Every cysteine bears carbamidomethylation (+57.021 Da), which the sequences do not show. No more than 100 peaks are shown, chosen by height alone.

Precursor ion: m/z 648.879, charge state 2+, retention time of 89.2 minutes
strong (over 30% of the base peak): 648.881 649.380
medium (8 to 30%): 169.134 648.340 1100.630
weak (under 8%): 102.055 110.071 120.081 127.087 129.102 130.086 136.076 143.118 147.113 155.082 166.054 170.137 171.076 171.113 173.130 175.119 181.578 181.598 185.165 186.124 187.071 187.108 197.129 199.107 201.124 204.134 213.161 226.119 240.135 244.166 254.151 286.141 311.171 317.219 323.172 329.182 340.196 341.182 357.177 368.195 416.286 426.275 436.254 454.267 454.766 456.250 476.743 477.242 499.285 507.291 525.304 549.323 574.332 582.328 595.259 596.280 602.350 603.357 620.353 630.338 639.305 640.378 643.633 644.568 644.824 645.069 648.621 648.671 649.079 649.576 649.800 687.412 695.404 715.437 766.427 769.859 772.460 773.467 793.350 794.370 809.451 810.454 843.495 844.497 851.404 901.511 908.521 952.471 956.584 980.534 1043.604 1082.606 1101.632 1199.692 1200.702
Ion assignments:
y1	147.113
y2	204.134
y3	317.219
y4	416.286
y6	602.350
y7	715.437
y8	772.460
y9	843.495
y10	956.584
y11	1043.604
y12	1100.630
y13	1199.692
b2	197.129
b3	254.151
b4	341.182
b5	454.267
b6	525.304
b7	582.328
b8	695.404
b11	980.534
y1-H2O	129.102
y1-NH3	130.086
y2-H2O	186.124
y2-NH3	187.108
b4-H2O	323.172
b5-H2O	436.254
b6-H2O	507.291
a2	169.134
a5	426.275
prec²⁺	648.881
internal-GI-CO	143.118
internal-GI	171.113
internal-SL-CO	173.130
internal-VL-CO	185.165
internal-GE	187.071
internal-SL	201.124
internal-VL	213.161
internal-GEV	286.141
internal-GSLA	329.182
internal-GIGE	357.177
Imm-E	102.055
a2 13C	170.137
y6 13C	603.357
prec²⁺ 13C	649.380
y8 13C	773.467
y9 13C	844.497
y12 13C	1101.632
y13 13C	1200.702
Top hit: PVGSLAGIGEVLGK 90%
PTMs: none
Elemental formula: C58H101N15O18
Calculated monoisotopic mass: 1295.7449 Da
Explained intensity: 79%

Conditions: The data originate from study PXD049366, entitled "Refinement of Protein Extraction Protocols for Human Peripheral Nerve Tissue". The sample derives from Homo sapiens. Tissue lysed in 8 M urea and/or RIPA buffer (Bioruptor or Bullet Blender), reduced with DTT, alkylated with IAA, ethanol precipitated, Lys-C/trypsin digested; nanoLC C18 on Orbitrap Eclipse, positive DDA, HCD. Sample conditions: material: sural nerve tissue, fresh frozen; extract: 8 M urea, Bioruptor sonication. Proteins were subjected to digestion with trypsin. The peptide ions were fragmented by HCD; the mass spectrometer was Orbitrap Eclipse.